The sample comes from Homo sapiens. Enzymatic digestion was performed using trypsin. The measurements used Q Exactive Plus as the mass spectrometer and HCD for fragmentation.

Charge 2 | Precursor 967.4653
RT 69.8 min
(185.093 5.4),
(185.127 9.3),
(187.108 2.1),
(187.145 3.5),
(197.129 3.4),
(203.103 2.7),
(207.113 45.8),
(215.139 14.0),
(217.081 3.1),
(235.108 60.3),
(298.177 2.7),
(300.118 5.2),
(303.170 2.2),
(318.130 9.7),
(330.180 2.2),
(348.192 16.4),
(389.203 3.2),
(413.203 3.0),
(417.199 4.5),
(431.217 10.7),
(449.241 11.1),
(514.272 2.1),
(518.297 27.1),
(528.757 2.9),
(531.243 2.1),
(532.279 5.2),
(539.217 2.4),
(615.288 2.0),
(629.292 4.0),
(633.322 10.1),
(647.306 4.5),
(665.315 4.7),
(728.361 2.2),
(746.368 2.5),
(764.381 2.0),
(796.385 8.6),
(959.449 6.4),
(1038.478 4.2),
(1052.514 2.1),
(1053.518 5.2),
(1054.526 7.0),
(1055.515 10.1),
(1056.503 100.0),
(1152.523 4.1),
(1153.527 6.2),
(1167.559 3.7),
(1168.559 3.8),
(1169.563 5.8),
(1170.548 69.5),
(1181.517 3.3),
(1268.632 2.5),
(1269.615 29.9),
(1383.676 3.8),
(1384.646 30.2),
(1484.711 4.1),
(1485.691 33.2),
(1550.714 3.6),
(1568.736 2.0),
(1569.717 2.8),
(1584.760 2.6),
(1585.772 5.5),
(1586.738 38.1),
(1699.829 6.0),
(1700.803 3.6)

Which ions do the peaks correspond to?
185.093: int(TT-H2O), 185.127: y1, 187.145: int(IT-CO), 197.129: int(IT-H2O), 203.103: int(TT), 207.113: a2, 215.139: int(IT), 217.081: int(TD), 235.108: b2, 300.118: int(TTD-H2O), 318.130: int(TTD), 330.180: b3-H2O, 348.192: b3, 417.199: int(TTDV), 431.217: int(ITTD), 449.241: b4, 518.297: y4, 528.757: y8++, 532.279: b5-H2O, 539.217: int(PYYD), 633.322: y5, 647.306: b6-H2O, 665.315: b6, 746.368: b7-H2O, 764.381: b7, 796.385: y6, 959.449: y7, 1056.503: y8, 1153.527: y9-NH3, 1170.548: y9, 1269.615: y10, 1384.646: y11, 1485.691: y12, 1568.736: y13-H2O, 1569.717: y13-NH3, 1586.738: y13, 1699.829: y14

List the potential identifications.
SFITTDVNPYYDSFVR(+10)
Estimated probability: 0.99
Next best: none close

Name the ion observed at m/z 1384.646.
For m/z 1384.646, the assignment is y11: the last 11 residues (DVNPYYDSFVR), charge 1+.

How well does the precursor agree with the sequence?
We calculate m/z 967.4639, so the error is +1.4 ppm.